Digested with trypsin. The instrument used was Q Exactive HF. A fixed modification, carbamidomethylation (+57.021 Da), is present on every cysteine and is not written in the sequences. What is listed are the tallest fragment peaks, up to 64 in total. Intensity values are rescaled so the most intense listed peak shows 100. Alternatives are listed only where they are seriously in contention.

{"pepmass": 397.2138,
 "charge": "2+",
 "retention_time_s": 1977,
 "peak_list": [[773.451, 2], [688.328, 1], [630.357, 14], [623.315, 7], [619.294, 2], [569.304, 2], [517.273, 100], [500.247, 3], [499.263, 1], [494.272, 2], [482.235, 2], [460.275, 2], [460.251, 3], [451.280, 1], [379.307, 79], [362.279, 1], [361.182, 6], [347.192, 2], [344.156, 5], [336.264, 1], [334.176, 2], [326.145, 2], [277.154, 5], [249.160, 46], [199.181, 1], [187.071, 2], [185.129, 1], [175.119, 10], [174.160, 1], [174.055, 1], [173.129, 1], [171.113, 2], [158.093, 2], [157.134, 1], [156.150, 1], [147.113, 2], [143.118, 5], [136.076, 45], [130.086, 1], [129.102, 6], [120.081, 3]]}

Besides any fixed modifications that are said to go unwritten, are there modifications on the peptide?
No reportable modification.

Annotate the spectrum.
517.273 y5, 249.160 a2, 136.076 imm. Y, 630.357 y6, 175.119 y1, 361.182 y3, 277.154 b2, 143.118 internal-IG-CO, 344.156 y3-NH3, 500.247 y5-NH3, 460.251 y4, 334.176 b3, 171.113 internal-IG, 158.093 y1-NH3, 187.071 internal-GE, 499.263 y5-H2O

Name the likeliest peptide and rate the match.
- YIGVGER 99%